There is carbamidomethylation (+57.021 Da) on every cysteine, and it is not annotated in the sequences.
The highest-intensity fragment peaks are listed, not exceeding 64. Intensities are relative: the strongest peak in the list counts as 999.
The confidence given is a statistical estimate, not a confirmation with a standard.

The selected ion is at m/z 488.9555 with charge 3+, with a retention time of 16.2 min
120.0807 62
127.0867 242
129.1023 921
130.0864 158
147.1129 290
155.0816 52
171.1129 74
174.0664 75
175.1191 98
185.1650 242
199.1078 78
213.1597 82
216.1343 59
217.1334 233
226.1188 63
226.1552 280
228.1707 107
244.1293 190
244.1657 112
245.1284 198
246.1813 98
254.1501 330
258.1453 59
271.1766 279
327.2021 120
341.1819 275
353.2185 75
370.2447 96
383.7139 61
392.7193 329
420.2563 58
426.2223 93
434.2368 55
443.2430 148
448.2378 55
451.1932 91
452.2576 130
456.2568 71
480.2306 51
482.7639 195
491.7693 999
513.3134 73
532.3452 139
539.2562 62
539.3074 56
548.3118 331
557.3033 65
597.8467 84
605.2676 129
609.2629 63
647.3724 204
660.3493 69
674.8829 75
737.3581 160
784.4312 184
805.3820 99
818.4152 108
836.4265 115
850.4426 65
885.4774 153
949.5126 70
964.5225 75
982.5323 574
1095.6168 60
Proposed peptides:
1. (+43.01)-VKVLPTHDASKVK | secure
Modified residues: carbamylation on the N-terminus; Formula: C65H113N19O19; Theoretical neutral mass: 1463.8460 Da; Mass error: -0.9 ppm; Bond coverage: 9 of 12; Source protein: Filamin-A (FLNA, P21333); Location: 1537-1549; Neutral mass: 1463.845 Da; Order taken from the database: V1-K2, A9-K11
Peak assignments: 147.11 = y1, 246.18 = y2, 532.35 = y5, 647.37 = y6, 784.43 = y7, 392.72 = y7(2+), 885.48 = y8, 443.24 = y8(2+), 982.53 = y9, 491.77 = y9(2+), 1095.62 = y10, 548.31 = y10(2+), 597.85 = y11(2+), 271.18 = b2, 370.24 = b3, 129.10 = y1-H2O, 130.09 = y1-NH3, 228.17 = y2-H2O, 383.71 = y7-H2O(2+), 434.24 = y8-H2O(2+), 964.52 = y9-H2O, 482.76 = y9-H2O(2+), 539.31 = y10-H2O(2+), 254.15 = b2-NH3, 127.09 = b2-H2O(2+), 353.22 = b3-NH3, 171.11 = int(PT-CO), 185.17 = int(VL-CO), 199.11 = int(PT), 213.16 = int(VL), 216.13 = int(SK), 451.19 = int(PTHD), 609.26 = int(PTHDAS)

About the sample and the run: The material is from Homo sapiens. Digestion protease: trypsin. The data were collected using HCD fragmentation.